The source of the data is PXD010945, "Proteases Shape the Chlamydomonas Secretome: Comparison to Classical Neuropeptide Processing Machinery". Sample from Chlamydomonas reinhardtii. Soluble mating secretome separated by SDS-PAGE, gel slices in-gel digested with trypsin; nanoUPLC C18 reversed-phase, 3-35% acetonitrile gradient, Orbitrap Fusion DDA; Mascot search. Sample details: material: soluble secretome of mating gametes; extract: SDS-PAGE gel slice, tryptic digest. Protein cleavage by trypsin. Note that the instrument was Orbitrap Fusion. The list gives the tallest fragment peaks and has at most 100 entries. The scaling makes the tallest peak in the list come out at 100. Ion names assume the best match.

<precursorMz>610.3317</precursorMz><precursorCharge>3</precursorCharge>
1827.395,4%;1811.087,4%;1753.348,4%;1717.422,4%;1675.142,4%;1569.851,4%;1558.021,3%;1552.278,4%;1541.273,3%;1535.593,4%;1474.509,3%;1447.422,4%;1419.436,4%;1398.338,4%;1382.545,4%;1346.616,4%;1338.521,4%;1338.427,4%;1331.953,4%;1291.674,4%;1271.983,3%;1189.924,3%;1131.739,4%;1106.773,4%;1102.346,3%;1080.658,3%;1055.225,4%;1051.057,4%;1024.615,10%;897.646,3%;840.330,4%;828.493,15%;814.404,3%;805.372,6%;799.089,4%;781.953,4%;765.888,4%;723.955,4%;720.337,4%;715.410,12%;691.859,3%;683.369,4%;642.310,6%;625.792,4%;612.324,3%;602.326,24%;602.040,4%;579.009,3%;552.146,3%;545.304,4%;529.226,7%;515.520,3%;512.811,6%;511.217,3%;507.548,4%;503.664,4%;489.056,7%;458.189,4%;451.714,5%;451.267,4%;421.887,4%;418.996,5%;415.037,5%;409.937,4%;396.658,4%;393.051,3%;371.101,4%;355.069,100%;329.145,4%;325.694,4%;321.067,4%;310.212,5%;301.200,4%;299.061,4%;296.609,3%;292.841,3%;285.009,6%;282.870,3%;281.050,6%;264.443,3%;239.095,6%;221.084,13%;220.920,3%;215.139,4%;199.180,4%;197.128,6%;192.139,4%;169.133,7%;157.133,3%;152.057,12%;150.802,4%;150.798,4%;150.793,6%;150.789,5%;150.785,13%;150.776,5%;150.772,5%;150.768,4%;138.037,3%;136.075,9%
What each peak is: y6 (602.326), y8 (828.493), y7 (715.410), y10 (1024.615), imm. Y (136.075), y10++ (512.811), b7 (642.310), b8 (805.372), a2 (215.139), y5 (545.304)
Peptide: IEADAAAYPVLLGNGNLK 0.90
Modified residues: none | Elemental formula: C82H133N21O26 | Calculated monoisotopic mass: 1827.9731 Da | Precursor error: +0.1 ppm | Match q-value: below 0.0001 | From protein: Aminopeptidase N (CHLRE_17g736650v5, A0A2K3CRF7) | Observed mass: 1827.973 Da